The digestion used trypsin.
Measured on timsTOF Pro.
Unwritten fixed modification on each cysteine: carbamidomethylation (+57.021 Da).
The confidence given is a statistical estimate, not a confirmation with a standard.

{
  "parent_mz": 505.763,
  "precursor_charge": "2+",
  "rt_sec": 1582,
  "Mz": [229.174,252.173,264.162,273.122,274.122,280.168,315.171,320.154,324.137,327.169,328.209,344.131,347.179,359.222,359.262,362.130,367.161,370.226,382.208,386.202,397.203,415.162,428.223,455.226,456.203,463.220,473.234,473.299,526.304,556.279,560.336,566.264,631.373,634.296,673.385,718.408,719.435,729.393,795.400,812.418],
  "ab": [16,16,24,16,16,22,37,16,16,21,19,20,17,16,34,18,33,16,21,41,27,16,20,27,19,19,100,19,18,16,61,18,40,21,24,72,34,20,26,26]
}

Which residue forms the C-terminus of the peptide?
K, that is, lysine.

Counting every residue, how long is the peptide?
9 residues.

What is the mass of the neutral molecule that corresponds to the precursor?
1009.511 Da [(m/z − 1.00728) × 2].

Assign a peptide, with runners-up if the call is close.
1. EYSASNLVK: confident

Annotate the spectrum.
359.262 (y3); 560.336 (y5); 631.373 (y6); 718.408 (y7); 362.130 (b3-H2O); 386.202 (internal ASNL)

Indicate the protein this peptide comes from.
WD repeat domain 1 (A0A8K9XJT8, Oncorhynchus mykiss), residues 402 to 410 (shared; other genes: 12).

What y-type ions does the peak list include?
y3, y5, y6 and y7.

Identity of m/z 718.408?
m/z 718.408 is y7: the last 7 residues (SASNLVK), charge 1+.

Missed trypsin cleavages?
Missed sites: 0.